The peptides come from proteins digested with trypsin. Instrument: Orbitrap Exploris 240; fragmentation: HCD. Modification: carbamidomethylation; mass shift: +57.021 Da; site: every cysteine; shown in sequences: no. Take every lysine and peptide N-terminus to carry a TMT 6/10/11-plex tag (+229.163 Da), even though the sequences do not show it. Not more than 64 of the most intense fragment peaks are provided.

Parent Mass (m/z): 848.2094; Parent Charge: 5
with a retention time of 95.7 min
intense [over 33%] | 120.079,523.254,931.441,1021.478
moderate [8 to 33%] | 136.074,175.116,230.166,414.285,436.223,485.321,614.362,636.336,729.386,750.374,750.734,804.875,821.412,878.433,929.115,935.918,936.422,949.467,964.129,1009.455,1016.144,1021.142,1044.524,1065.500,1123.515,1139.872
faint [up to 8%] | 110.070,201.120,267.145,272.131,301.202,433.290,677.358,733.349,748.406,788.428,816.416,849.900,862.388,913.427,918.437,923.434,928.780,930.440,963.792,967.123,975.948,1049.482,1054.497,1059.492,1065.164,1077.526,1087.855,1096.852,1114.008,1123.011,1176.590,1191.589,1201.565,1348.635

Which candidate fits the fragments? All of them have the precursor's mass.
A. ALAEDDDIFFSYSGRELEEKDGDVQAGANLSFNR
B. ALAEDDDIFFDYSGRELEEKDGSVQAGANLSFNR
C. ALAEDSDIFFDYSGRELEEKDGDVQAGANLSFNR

Which one? C, ALAEDSDIFFDYSGRELEEKDGDVQAGANLSFNR. The matched b and y ions number 18 for A, 16 for B and 25 for C.

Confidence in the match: firm
Peak annotations: [(931.44, "b7"), (120.08, "F immonium"), (1021.48, "b23^3 iso1"), (523.25, "y4"), (878.43, "y8"), (729.39, "b5"), (1044.52, "b8"), (614.36, "b4"), (750.37, "y6"), (949.47, "y9"), (485.32, "b3"), (1021.14, "b23^3"), (636.34, "y5"), (414.29, "b2"), (230.17, "cleaved tag"), (929.12, "y23^3 iso1"), (964.13, "b21^3 iso1"), (175.12, "y1"), (136.07, "Y immonium"), (436.22, "y3"), (1016.14, "y25^3"), (821.41, "y7"), (301.20, "b1"), (1096.85, "b25^3"), (1077.53, "y10"), (1176.59, "y11"), (967.12, "y24^3"), (1348.64, "y13"), (816.42, "b6"), (928.78, "y23^3"), (1065.16, "y26^3"), (1191.59, "b9"), (733.35, "y6-NH3"), (913.43, "b7-H2O"), (272.13, "y2-NH3"), (963.79, "b21^3"), (201.12, "int(LS)")]